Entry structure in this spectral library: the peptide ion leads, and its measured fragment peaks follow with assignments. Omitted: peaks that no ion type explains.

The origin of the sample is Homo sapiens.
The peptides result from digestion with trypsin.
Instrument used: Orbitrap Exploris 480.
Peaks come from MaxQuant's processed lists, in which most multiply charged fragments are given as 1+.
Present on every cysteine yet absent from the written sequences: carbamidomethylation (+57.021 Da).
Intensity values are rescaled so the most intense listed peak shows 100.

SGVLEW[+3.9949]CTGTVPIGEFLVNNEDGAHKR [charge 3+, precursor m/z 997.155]
211.145 6 int(PI)
213.160 6 int(VL)
215.139 12 int(LE-CO)
216.134 6 a3
242.114 12 int(TGT-H2O)
243.134 32 int(LE)
244.129 100 b3
260.124 8 int(TGT)
262.085 4 int(CT)
268.166 6 int(PIG)
302.113 8 int(EW[+3.9949]-H2O)
303.213 7 y2
320.125 7 int(EW[+3.9949])
329.218 11 a4
334.140 8 int(GEF)
339.203 4 b4-H2O
351.112 8 int(W[+3.9949]C)
357.213 28 b4
397.208 18 int(PIGE)
415.198 5 int(LEW[+3.9949]-H2O)
420.155 7 int(CTGT)
433.208 6 int(LEW[+3.9949])
440.277 8 y3
447.225 4 int(IGEF)
458.262 14 a5
468.246 7 b5-H2O
486.256 28 b5
520.748 6 y9 2+
544.276 8 int(PIGEF)
568.331 57 y5
570.284 4 y10 2+
626.824 4 y11 2+
657.363 9 int(PIGEFL)
676.332 10 b6
683.360 8 y6
793.390 14 y14 2+
812.400 6 y7
836.354 7 b7
889.452 5 y16-H2O 2+
889.947 11 y16-NH3 2+
898.458 89 y16 2+
926.446 16 y8
937.411 6 b8
947.991 14 y17 2+
948.496 19 y17 2+ iso1
991.150 8 precursor-H2O 3+
1023.461 10 y9-NH3
1027.027 38 y19 2+
1040.487 46 y9
1077.558 41 y20 2+
1139.556 34 y10
1148.554 6 y21-H2O 2+
1149.052 13 y21-NH3 2+
1157.567 41 y21 2+
1176.541 12 b11-H2O
1194.550 6 b11
1243.599 5 y22-H2O 2+
1244.094 15 y22-NH3 2+
1252.613 49 y22 2+
1308.124 5 y23-H2O 2+
1308.615 11 y23-NH3 2+
1317.121 22 y23 2+
1373.667 6 y24 2+
1399.705 20 y12
1528.752 5 y13
1568.746 3 y14-NH3
1585.774 25 y14
1698.861 5 y15
1778.897 10 y16-NH3
1795.910 74 y16
Match confidence: 90%

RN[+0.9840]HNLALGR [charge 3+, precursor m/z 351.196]
110.071 20 immonium H
112.087 5 immonium R-NH3
157.109 3 y1-H2O
157.133 6 int(LA-CO)
158.092 9 y1-NH3
173.115 2 y3 2+
175.119 27 y1
185.128 6 int(LA)
196.096 2 b3-H2O 2+
200.139 7 int(NL-CO)
205.101 40 b3 2+
215.114 13 y2-NH3
228.135 2 int(NL)
232.140 25 y2
252.109 2 int(HN)
253.117 6 b4-H2O 2+
253.608 2 b4-NH3 2+
255.108 2 b2-NH3
262.122 100 b4 2+
265.176 2 y5 2+
272.135 36 b2
299.171 3 int(NLA)
309.660 2 b5-H2O 2+
310.151 3 b5-NH3 2+
318.664 22 b5 2+
328.198 5 y3-NH3
345.224 57 y3
345.521 17 precursor-NH3 3+
345.669 5 b6-NH3 2+
354.183 8 b6 2+
381.198 1 a3
382.212 1 y7-NH3 2+
390.726 3 y7 2+
391.183 2 b3-H2O
392.168 4 b3-NH3
399.236 2 y4-NH3
409.194 50 b3
416.261 78 y4
495.243 1 a4
506.211 2 b4-NH3
512.323 1 y5-NH3
523.237 23 b4
529.346 20 y5
626.362 3 y6-NH3
643.388 10 y6
690.329 1 b6-NH3
707.361 1 b6
Match confidence: 99%

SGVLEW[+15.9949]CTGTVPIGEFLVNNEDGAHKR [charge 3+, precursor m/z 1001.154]
211.144 9 int(PI)
213.160 9 int(VL)
215.139 10 int(LE-CO)
243.134 20 int(LE)
244.129 84 b3
261.158 7 int(FL)
303.214 9 y2
329.219 6 a4
342.203 7 int(VLE)
357.213 27 b4
397.207 16 int(PIGE)
440.274 7 y3
458.262 6 a5
468.245 7 b5-H2O
486.255 29 b5
520.746 5 y9 2+
544.278 8 int(VLEW[+15.9949])
568.331 59 y5
657.359 10 int(PIGEFL)
683.360 12 y6
793.391 8 y14 2+
793.890 10 y14 2+ iso1
812.402 7 y7
848.359 5 b7
889.948 8 y16-NH3 2+
898.459 100 y16 2+
926.442 13 y8
947.992 11 y17 2+
998.519 6 y18 2+
1023.471 6 y9-NH3
1027.026 26 y19 2+
1040.488 54 y9
1077.546 20 y20 2+
1089.464 8 b10-H2O
1139.558 41 y10
1157.568 32 y21 2+
1188.538 8 b11-H2O
1206.553 6 b11
1249.598 51 y22-H2O 2+
1252.643 19 y11
1258.602 20 y22 2+
1314.120 6 y23-H2O 2+
1323.120 10 y23 2+
1323.623 21 y23 2+ iso1
1399.712 12 y12
1585.776 27 y14
1795.910 80 y16
Match confidence: 90%